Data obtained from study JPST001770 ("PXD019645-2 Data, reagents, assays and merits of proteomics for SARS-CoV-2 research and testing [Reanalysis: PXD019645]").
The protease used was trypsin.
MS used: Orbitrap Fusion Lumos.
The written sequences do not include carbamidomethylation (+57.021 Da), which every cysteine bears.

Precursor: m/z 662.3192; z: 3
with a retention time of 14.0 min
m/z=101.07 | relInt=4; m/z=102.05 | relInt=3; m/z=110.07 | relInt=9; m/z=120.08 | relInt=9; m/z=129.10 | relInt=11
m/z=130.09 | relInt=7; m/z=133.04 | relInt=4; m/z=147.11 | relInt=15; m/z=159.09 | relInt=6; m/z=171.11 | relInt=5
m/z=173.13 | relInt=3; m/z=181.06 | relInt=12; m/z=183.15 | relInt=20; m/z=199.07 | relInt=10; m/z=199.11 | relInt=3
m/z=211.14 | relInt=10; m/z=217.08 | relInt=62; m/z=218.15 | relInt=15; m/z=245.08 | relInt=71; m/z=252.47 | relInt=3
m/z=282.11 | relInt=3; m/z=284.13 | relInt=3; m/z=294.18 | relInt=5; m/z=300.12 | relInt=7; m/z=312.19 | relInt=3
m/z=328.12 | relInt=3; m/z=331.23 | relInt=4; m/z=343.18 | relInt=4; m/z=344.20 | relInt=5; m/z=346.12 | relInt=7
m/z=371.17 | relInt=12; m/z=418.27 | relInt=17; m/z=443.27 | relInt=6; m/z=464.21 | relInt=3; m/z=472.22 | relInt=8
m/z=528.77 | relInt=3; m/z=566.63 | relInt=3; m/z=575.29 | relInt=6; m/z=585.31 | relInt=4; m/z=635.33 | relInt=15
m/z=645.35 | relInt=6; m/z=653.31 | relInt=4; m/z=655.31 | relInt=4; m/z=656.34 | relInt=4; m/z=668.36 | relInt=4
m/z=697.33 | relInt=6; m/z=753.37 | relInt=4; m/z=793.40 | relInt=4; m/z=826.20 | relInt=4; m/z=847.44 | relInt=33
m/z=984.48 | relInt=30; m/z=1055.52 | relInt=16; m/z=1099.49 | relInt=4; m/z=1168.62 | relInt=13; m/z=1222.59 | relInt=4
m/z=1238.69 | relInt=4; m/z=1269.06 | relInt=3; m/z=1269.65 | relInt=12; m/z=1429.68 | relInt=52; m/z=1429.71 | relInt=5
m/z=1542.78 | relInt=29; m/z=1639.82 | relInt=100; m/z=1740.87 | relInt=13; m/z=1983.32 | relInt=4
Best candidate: DETPLCTIAHWQDSLAK, secure, 99%
Formula: C86H133N23O29S; Precursor mass error: -0.1 ppm; Explained intensity: 80%; Backbone bonds with an ion: 13 of 16; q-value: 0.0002; Residues whose order the peaks leave open: D1-E2, W11-D13
Fragment ions: 147.11 [y1], 218.15 [y2], 331.23 [y3], 418.27 [y4], 847.44 [y7], 984.48 [y8], 1055.52 [y9], 1168.62 [y10], 1269.65 [y11], 635.33 [y11++], 1429.68 [y12], 1542.78 [y13], 1639.82 [y14], 1740.87 [y15], 245.08 [b2], 346.12 [b3], 129.10 [y1-H2O], 130.09 [y1-NH3], 328.12 [b3-H2O], 217.08 [a2], 171.11 [int(TP-CO)], 183.15 [int(PL-CO)], 199.11 [int(TP)], 211.14 [int(PL)], 294.18 [int(TPL-H2O)], 312.19 [int(TPL)], 371.17 [int(PLC)], 472.22 [int(TPLC)], 101.07 [imm(Q)], 102.05 [imm(E)], 110.07 [imm(H)], 133.04 [imm(C(cam))], 159.09 [imm(W)]